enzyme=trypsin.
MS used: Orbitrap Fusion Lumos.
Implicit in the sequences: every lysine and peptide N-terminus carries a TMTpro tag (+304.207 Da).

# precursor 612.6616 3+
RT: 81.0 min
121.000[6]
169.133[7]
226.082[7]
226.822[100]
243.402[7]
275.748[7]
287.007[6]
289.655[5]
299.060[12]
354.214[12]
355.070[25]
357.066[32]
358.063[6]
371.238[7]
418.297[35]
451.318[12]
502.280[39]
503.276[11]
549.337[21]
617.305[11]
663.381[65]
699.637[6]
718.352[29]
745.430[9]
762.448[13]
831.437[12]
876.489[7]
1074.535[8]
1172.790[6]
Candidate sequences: {"LMNVNELTDMPVR": "confident, 99%"}
Formula: C72[13C]7H135N19[15N]2O24S2
Calculated mass: 1834.9606 Da
Mass error: +1.3 ppm
Explained intensity: 48%
Bond coverage: 10 of 12
Peak assignments:
y3-NH3+	354.214
y3+	371.238
b1+	418.297
y4+	502.280
b2+	549.337
y5+	617.305
b3+	663.381
y6+	718.352
b4+	762.448
y7+	831.437
b5+	876.489